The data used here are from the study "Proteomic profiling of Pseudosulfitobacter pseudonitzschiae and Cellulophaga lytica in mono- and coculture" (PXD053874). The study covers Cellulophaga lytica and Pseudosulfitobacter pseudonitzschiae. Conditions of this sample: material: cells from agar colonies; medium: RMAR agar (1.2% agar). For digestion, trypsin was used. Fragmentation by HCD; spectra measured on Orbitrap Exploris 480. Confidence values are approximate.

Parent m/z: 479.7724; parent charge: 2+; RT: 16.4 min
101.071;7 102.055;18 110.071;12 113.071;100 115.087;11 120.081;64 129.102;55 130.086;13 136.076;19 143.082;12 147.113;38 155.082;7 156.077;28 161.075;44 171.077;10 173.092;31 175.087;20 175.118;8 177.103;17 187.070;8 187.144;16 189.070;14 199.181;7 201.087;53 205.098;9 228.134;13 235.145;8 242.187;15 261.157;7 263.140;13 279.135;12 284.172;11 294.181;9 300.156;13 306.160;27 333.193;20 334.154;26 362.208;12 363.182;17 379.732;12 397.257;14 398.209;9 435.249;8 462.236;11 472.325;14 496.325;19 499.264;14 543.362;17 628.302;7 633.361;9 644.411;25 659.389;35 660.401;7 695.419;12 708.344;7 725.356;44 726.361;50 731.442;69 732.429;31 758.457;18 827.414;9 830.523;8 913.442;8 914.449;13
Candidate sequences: {"AEVYVLKH": "secure"}
Modified residues: none; Theoretical neutral mass: 957.5284 Da; Precursor error: +2.0 ppm; Intensity explained: 23%; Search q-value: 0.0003; Residues the ladder does not order: A1-E2
Interpreted peaks: 102.055 (immonium E), 110.071 (immonium H), 136.076 (immonium Y), 156.077 (y1), 173.092 (a2), 201.087 (b2), 284.172 (y2), 300.156 (b3), 362.208 (int. VYV), 379.732 (y6++), 397.257 (y3), 435.249 (y7-H2O++), 496.325 (y4), 659.389 (y5), 758.457 (y6)